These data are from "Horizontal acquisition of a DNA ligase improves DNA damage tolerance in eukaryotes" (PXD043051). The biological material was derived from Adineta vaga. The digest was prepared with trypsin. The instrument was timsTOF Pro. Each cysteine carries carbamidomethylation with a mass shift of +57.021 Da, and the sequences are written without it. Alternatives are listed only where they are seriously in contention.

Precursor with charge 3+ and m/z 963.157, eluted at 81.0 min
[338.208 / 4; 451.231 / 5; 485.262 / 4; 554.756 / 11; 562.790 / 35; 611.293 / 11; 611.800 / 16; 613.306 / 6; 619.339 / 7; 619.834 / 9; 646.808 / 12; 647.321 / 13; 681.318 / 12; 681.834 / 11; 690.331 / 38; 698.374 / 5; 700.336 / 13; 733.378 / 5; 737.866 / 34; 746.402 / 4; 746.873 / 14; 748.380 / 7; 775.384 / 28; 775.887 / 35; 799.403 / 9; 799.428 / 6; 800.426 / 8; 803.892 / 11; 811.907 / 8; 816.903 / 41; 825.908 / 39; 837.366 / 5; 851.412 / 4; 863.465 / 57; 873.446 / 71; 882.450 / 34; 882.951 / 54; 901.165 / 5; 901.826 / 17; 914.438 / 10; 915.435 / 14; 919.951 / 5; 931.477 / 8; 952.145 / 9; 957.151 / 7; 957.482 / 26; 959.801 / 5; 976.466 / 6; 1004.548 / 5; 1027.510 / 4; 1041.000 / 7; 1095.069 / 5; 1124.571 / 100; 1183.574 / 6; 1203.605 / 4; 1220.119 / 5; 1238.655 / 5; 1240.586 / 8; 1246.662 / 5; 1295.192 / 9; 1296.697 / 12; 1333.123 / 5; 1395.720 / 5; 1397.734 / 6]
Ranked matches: {"AIHEEERNELASLGTLPIDVSQFYR": 0.99}
Mods: none
Bonds covered: 14 of 24
Identified fragments: 613.31 -> y4; 700.34 -> y5 +S; 799.40 -> y6 +V; 914.44 -> y7 +D; 1027.51 -> y8 +I; 1124.57 -> y9 +P; 562.79 -> y9^2; 619.34 -> y10^2 +L; 1395.72 -> y12 +GT; 698.37 -> y12^2; 451.23 -> b4; 554.76 -> b9^2; 611.29 -> b10^2 +L; 646.81 -> b11^2 +A; 690.33 -> b12^2 +S; 746.87 -> b13^2 +L; 775.38 -> b14^2 +G; 825.91 -> b15^2 +T; 882.45 -> b16^2 +L; 746.40 -> y13-17^2; 681.32 -> b12-18^2; 737.87 -> b13-18^2; 816.90 -> b15-18^2; 873.45 -> b16-18^2; 957.15 -> p-18^3; 957.48 -> p-17^3; 611.80 -> b10^2 M+1; 775.89 -> b14^2 M+1; 882.95 -> b16^2 M+1